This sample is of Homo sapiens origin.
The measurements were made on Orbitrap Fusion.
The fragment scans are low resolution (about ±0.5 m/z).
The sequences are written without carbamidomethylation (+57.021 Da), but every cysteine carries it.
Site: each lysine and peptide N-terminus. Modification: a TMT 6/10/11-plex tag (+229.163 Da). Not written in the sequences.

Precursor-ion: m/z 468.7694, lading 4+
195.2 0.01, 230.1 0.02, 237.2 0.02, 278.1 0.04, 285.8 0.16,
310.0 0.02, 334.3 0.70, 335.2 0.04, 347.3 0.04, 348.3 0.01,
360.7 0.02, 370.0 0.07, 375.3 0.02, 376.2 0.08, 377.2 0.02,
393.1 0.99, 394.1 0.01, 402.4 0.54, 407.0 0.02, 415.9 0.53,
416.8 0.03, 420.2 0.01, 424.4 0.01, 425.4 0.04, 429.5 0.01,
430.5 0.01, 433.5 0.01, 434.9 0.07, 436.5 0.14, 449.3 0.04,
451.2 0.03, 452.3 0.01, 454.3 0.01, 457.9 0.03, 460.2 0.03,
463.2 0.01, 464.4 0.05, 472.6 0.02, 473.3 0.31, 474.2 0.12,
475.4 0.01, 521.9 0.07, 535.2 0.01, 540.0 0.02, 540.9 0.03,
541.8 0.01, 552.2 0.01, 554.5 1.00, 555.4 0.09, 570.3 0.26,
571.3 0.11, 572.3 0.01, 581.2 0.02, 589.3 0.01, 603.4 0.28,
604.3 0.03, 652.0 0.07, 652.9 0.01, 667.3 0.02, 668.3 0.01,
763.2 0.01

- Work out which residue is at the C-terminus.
  Lysine, K.

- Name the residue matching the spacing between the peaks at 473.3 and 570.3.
  A difference of 97.0 is observed; it matches proline (P), residue mass 97.1.

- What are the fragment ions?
  y1 at 376.2; y2 at 473.3; y3 at 570.3; y3^2 at 285.8; y4 at 667.3; y4^2 at 334.3; y7^2 at 521.9; b4^2 at 415.9; b7^2 at 603.4; b7-H3PO4^2 at 554.5; y1 iso1 at 377.2; y2 iso1 at 474.2; y3 iso1 at 571.3; y4 iso1 at 668.3

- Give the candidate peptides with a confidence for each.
  EGGKPPT[Phospho]PPPK
Match confidence: near certain

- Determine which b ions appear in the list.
  b4 and b7.

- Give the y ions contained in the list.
  y1, y2, y3, y4 and y7.

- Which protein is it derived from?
  Pleckstrin homology domain-containing family O member 2 (PLEKHO2, Q8TD55), residues 305 to 315.

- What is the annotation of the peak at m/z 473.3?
  What appears at m/z 473.3 is y2, namely the last 2 residues (PK), charge 1+.